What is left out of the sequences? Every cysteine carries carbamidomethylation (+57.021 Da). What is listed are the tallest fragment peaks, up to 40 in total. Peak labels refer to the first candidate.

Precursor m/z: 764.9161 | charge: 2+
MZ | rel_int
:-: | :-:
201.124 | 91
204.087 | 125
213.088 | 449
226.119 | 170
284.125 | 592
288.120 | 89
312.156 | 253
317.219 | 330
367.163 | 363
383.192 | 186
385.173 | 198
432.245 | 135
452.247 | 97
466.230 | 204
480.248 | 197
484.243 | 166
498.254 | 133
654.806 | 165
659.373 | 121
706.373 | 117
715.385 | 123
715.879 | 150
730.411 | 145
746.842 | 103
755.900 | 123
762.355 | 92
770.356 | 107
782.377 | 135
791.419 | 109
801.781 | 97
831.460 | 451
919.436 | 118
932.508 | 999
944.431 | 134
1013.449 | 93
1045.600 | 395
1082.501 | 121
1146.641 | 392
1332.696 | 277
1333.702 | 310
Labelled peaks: 317.219 y3 | 432.245 y4 | 659.373 y6 | 730.411 y7 | 831.460 y8 | 932.508 y9 | 1045.600 y10 | 1146.641 y11 | 1332.696 y13 | 715.385 y14++ | 312.156 b3 | 383.192 b4 | 484.243 b5 | 706.373 y14-H2O++ | 466.230 b5-H2O | 213.088 internal-PD | 284.125 internal-PDA | 288.120 internal-DAT | 385.173 internal-PDAT | 498.254 internal-PDATI | 1333.702 y13 isotope
First choice: VPDATITTANIDGIK
ID confidence: very high
Other candidates: none found
Modifications: none
Error: +2.1 ppm
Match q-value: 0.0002
Source protein: Uncharacterized protein LOC128201735 (LOC128201735, A0ABM3MVY1)
Residues: 106-120
Organism: Galleria mellonella
Neutral mass: 1527.818 Da
Residues whose order the peaks leave open: N10-I11, G13-K15

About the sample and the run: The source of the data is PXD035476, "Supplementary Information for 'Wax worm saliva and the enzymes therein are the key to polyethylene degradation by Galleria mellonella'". Organism(s): Galleria mellonella. Conditions of this sample: material: saliva; time: larva; medium: beeswax. Proteins were cut into peptides with trypsin. Acquisition instrument: Q Exactive HF.